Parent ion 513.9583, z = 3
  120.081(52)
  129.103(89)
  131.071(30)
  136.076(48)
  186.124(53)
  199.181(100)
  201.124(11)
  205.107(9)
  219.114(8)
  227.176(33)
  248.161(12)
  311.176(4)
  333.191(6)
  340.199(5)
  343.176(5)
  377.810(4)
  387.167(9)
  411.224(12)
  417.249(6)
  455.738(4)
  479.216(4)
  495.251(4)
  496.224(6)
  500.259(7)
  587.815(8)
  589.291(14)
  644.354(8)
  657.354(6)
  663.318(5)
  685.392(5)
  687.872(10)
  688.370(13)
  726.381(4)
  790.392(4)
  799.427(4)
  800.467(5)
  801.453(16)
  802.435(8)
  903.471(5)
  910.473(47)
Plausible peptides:
1. IIAFGKPSAMIYTK (0.90)
Mods: none
Theoretical neutral mass: 1538.8531 Da
Precursor error: -0.0 ppm
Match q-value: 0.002
From protein: Hsc70-interacting protein (PF3D7_0527500, Q8I3J0)
Location: 156-169
Organism: Plasmodium falciparum
Observed mass: 1538.853 Da
Order taken from the database: A3-K6, P7-S8, A9-I11, T13-K14
Interpreted peaks:
  120.081(52) = Imm-F
  129.103(89) = y1-H2O
  131.071(30) = none
  136.076(48) = Imm-Y
  186.124(53) = int. GK
  199.181(100) = a2
  201.124(11) = none
  205.107(9) = none
  219.114(8) = int. AF
  227.176(33) = b2
  248.161(12) = y2
  311.176(4) = none
  333.191(6) = int. FGK
  340.199(5) = none
  343.176(5) = none
  377.810(4) = none
  387.167(9) = int. PSAM
  411.224(12) = y3
  417.249(6) = none
  455.738(4) = y8++
  479.216(4) = none
  495.251(4) = none
  496.224(6) = none
  500.259(7) = none
  587.815(8) = none
  589.291(14) = none
  644.354(8) = none
  657.354(6) = y12++
  663.318(5) = int. PSAMIY
  685.392(5) = none
  687.872(10) = none
  688.370(13) = b13-H2O++
  726.381(4) = y6
  790.392(4) = none
  799.427(4) = none
  800.467(5) = none
  801.453(16) = none
  802.435(8) = none
  903.471(5) = none
  910.473(47) = y8

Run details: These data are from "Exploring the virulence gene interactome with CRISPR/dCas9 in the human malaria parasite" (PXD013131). This sample is of Plasmodium falciparum 3D7 origin. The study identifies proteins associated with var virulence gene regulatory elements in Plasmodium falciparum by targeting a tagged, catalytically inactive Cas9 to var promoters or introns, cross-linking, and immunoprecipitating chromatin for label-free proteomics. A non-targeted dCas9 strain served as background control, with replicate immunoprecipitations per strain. Experimental condition: strain: 3D7. The sample was digested using trypsin. Spectra were recorded on Q Exactive HF-X using HCD fragmentation.